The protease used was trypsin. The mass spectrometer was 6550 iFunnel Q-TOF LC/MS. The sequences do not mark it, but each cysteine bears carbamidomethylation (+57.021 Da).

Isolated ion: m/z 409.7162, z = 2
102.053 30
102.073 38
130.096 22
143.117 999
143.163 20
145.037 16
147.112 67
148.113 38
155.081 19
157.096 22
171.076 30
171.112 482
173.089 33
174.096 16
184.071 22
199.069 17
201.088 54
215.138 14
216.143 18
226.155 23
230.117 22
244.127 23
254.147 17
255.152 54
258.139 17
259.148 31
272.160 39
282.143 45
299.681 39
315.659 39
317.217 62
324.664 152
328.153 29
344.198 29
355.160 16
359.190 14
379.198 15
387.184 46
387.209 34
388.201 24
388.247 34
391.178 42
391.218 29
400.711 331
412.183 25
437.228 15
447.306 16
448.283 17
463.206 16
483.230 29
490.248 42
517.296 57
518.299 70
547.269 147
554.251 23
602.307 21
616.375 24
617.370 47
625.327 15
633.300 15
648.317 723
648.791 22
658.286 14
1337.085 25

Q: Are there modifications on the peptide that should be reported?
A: Negative.

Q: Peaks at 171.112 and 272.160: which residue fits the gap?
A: Gap: 101.048 | Match: threonine (T) | Residue mass: 101.048

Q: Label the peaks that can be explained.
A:
- y1, 147.112
- y3, 391.178
- y4, 490.248
- y5, 547.269
- y6, 648.317
- y6++, 324.664
- b2, 171.112
- b3, 272.160
- y2-H2O, 244.127
- y6-H2O++, 315.659
- b3-H2O, 254.147
- a2, 143.117
- prec-H2O++, 400.711
- internal GV, 157.096
- internal IT, 215.138
- internal TGVE, 387.184
- immonium E, 102.053

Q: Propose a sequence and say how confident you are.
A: GITGVEDK
Certainty: confident, 99%